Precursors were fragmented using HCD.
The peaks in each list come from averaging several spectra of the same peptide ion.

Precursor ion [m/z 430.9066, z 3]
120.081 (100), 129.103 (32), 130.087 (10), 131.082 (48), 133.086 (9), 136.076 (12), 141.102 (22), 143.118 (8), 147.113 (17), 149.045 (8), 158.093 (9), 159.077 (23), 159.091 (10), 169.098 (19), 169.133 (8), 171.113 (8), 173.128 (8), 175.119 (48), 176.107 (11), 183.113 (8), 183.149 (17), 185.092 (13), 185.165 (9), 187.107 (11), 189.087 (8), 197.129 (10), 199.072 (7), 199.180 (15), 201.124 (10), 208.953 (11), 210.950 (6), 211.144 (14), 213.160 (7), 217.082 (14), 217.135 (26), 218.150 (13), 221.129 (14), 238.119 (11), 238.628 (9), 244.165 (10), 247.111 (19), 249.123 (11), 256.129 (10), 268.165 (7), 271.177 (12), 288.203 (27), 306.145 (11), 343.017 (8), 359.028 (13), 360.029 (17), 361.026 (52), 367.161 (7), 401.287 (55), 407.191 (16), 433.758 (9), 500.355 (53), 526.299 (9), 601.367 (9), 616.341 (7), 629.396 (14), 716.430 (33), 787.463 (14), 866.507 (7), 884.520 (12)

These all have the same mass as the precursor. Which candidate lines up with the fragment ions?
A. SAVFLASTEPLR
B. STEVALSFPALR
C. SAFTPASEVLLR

C = SAFTPASEVLLR. Compare the matched b and y ions: 3 for A, 3 for B and 11 for C.

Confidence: 0.99
Labelled peaks:
ion	m/z
immonium F	120.081
y3	401.287
y4	500.355
y1	175.119
a2	131.082
y6	716.430
y2	288.203
b2	159.077
internal PA-CO	141.102
internal PA	169.098
b4	407.191
y5	629.396
internal FT-CO	221.129
y7	787.463
internal SE	217.082
y8	884.520
y2-NH3	271.177
b3	306.145
internal FT	249.123
internal PAS-H2O	238.119
internal PAS	256.129
y1-NH3	158.093
y8-H2O++	433.758
internal VL-CO	185.165
internal SE-CO	189.087
internal VL	213.160
internal SE-H2O	199.072
y8-H2O	866.507